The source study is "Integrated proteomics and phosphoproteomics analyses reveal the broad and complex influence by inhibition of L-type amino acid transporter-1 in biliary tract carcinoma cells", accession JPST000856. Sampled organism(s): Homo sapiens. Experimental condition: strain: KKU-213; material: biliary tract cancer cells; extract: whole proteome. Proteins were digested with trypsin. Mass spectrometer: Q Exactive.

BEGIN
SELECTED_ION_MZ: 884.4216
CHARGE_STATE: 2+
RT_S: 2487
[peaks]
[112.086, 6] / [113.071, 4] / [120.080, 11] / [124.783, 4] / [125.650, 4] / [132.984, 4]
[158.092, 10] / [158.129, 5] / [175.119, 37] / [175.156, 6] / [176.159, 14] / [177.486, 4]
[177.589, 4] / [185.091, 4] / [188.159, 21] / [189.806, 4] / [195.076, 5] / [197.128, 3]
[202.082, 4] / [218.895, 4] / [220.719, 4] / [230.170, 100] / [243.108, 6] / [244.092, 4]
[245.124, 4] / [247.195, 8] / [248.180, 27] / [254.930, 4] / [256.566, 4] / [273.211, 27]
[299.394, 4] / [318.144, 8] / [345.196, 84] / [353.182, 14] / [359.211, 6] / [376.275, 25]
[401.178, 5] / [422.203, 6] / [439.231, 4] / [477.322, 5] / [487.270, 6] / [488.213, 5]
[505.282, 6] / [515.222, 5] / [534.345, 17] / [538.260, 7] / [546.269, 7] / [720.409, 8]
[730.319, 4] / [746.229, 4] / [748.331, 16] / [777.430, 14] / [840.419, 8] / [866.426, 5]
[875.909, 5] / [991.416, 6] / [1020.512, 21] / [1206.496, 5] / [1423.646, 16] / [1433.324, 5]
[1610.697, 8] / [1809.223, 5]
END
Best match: [TMT6plex]-N[Deamidated]SNSDGGEGGEGTK[TMT6plex]
Probability: 99%
Runners-up: none close
Modified residues: a TMT 6/10/11-plex tag on the N-terminus, deamidation on N1 and a TMT 6/10/11-plex tag on K14
Elemental formula: C64[13C]8H116N18[15N]2O31
Share of listed intensity explained: 48%
Backbone bonds with an ion: 8 of 13
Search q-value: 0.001
Protein: ADP-ribosylation factor GTPase-activating protein 1 (ARFGAP1, Q8N6T3)
Residues: 375-388
Species: Homo sapiens
Neutral mass: 1766.829 Da
Residues whose order the peaks leave open: S2-N3, S4-D5, G6-E8, G10-E11
Peak labels:
mz,ion
376.275,y_1
477.322,y_2
534.345,y_3
720.409,y_5
777.430,y_6
1020.512,y_9
1423.646,y_13
345.196,b_1
546.269,b_3
748.331,b_5
991.416,b_8
730.319,b_5-H2O
875.909,precursor-NH3^2
244.092,int. GGE
230.170,intact tag